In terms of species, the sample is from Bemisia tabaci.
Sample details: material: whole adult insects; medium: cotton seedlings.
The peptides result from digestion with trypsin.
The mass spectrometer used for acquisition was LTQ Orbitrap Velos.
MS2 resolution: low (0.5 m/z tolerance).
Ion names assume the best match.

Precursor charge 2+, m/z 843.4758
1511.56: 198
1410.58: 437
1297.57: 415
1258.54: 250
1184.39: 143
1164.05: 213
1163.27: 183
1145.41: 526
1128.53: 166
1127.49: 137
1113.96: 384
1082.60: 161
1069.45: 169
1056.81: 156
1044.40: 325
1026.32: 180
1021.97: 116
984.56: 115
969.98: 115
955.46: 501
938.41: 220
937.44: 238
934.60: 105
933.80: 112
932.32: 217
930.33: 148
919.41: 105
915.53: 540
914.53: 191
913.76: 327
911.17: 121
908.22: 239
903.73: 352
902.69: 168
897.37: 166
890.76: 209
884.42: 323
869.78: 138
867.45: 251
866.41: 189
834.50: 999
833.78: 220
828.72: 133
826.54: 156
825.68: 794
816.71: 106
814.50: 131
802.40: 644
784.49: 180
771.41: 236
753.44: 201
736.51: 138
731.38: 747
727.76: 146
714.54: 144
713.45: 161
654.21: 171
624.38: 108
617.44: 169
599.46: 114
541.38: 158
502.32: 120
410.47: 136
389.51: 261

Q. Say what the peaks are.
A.
502.32,y4
617.44,y5
731.38,y6
802.40,y7
915.53,y8
1044.40,y9
1145.41,y10
1258.54,y11
541.38,b5
771.41,b7
884.42,b8
955.46,b9
1069.45,b10
1184.39,b11
1297.57,b12
1410.58,b13
1511.56,b14
897.37,y8-H2O
1127.49,y10-H2O
1128.53,y10-NH3
624.38,b6-H2O
753.44,b7-H2O
866.41,b8-H2O
867.45,b8-NH3
937.44,b9-H2O
834.50,precursor-H2O 2+

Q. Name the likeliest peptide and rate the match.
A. NVTLLTELANDLLTR
Assignment confidence: 99%

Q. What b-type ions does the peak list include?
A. b5, b7, b8, b9, b10, b11, b12, b13 and b14.

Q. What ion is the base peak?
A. The m/z 834.50 peak is precursor-H2O 2+, meaning the whole peptide after loss of water.

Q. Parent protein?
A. CD2 antigen cytoplasmic tail-binding protein 2 (BEMITA_LOCUS7192, A0A9P0CD11), residues 191 to 205.

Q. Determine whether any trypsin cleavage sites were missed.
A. Missed sites: 0.